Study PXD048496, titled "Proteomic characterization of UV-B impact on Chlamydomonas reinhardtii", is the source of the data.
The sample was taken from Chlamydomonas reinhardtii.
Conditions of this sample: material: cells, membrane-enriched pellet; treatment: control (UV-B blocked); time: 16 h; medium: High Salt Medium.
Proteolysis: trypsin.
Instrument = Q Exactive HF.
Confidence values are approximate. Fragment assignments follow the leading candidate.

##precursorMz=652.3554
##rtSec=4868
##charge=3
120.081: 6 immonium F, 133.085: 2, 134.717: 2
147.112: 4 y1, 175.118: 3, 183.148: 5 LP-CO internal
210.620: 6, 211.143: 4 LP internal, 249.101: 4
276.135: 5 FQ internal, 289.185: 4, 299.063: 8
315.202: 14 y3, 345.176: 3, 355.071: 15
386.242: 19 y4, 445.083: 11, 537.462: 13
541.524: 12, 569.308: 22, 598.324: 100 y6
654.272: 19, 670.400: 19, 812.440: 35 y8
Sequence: TADSVALPIFQTLPDAPAK (0.90)
Modifications: none
Chemical formula: C89H143N21O28
Precursor error: +1.6 ppm
Cleavages seen: 5 of 18
Protein: Ribosomal protein L1 (CHLRE_07g314100v5, A8I645)
Organism: Chlamydomonas reinhardtii
Order taken from the database: T1-Q11, T12-L13, P14-D15, P17-A18